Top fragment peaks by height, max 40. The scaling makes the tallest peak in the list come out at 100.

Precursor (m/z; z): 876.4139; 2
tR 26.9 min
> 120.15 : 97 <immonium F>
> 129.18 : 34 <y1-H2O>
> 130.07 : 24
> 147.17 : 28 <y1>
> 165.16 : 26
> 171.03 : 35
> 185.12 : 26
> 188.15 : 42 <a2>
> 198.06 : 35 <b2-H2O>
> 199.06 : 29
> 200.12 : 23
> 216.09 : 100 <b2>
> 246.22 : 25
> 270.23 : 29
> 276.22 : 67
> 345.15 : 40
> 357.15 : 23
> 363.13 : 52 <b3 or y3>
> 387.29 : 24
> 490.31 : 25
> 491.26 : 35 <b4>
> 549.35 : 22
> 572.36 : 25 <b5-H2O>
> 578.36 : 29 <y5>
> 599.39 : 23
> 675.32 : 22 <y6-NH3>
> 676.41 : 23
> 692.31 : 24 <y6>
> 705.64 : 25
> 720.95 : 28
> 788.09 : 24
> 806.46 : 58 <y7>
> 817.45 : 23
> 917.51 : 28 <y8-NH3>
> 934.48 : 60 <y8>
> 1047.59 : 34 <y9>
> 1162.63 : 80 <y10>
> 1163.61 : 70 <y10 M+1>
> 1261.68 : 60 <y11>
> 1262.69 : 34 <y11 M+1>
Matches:
* NTFQVDLQNNTNTDK, probability 0.98
Chemical formula: C72H114N22O29
Theoretical neutral mass: 1750.8122 Da
Matched intensity: 63%
Bonds covered: 9 of 14
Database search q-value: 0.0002
Source protein: Flagellar M-ring protein (fliF, P57175)
Residues: 503-517
Order not shown by the fragments: N1-T2, F3-Q4, T11-D14

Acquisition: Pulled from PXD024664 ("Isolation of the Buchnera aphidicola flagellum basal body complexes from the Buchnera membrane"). The sample was sourced from Buchnera aphidicola str. APS (Acyrthosiphon pisum). Recorded for this sample: strain: APS (symbiont of Acyrthosiphon pisum); material: Buchnera cells isolated from pea aphids; host: Acyrthosiphon pisum line LSR1, 4th instar. Peptides were produced with trypsin as the protease. The mass spectrometer used for acquisition was Orbitrap Fusion. The fragment scans are low resolution (about ±0.5 m/z).